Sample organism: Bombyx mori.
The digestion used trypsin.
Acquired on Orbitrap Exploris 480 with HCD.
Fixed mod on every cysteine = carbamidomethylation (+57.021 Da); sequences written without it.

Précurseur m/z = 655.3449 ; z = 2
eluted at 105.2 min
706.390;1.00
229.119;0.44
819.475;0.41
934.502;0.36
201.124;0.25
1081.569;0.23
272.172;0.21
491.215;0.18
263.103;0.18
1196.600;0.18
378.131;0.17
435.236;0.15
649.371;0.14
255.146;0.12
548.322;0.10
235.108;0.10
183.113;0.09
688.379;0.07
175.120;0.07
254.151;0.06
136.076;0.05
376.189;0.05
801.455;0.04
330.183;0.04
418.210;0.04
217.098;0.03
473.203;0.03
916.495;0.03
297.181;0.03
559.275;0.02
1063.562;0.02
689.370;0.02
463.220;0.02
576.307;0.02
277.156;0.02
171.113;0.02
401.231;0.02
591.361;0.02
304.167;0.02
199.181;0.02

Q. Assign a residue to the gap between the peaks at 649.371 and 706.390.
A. The gap equals 57.019 and corresponds to glycine (G), which has a residue mass of 57.021.

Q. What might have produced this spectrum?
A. LDFDIGTLYPR (confidence 0.99)

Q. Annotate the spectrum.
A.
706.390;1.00 [y6]
229.119;0.44 [b2]
819.475;0.41 [y7]
934.502;0.36 [y8]
201.124;0.25 [a2]
1081.569;0.23 [y9]
272.172;0.21 [y2]
491.215;0.18 [b4]
263.103;0.18 [internal DF]
1196.600;0.18 [y10]
378.131;0.17 [internal DFD]
435.236;0.15 [y3]
649.371;0.14 [y5]
255.146;0.12 [y2-NH3]
548.322;0.10 [y4]
235.108;0.10 [internal DF-CO]
183.113;0.09 [?]
688.379;0.07 [y6-H2O]
175.120;0.07 [y1]
254.151;0.06 [?]
136.076;0.05 [imm(Y)]
376.189;0.05 [b3]
801.455;0.04 [?]
330.183;0.04 [?]
418.210;0.04 [y3-NH3]
217.098;0.03 [?]
473.203;0.03 [b4-H2O]
916.495;0.03 [y8-H2O]
297.181;0.03 [?]
559.275;0.02 [?]
1063.562;0.02 [y9-H2O]
689.370;0.02 [y6-NH3]
463.220;0.02 [a4]
576.307;0.02 [?]
277.156;0.02 [internal LY]
171.113;0.02 [internal IG]
401.231;0.02 [y7-H2O(2+)]
591.361;0.02 [?]
304.167;0.02 [?]
199.181;0.02 [?]

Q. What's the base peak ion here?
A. The ion observed at m/z 706.390 is y6. It represents the last 6 residues (GTLYPR), charge 1+.

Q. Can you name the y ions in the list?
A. y1, y2, y3, y4, y5, y6, y7, y8, y9 and y10.

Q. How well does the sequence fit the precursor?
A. m/z (calc) = 655.3430; error = +2.9 ppm.

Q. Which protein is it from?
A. Uncharacterized protein (693114, A0A8R2M8T1), residues 358 to 368; the same sequence is also encoded elsewhere (other genes: 3).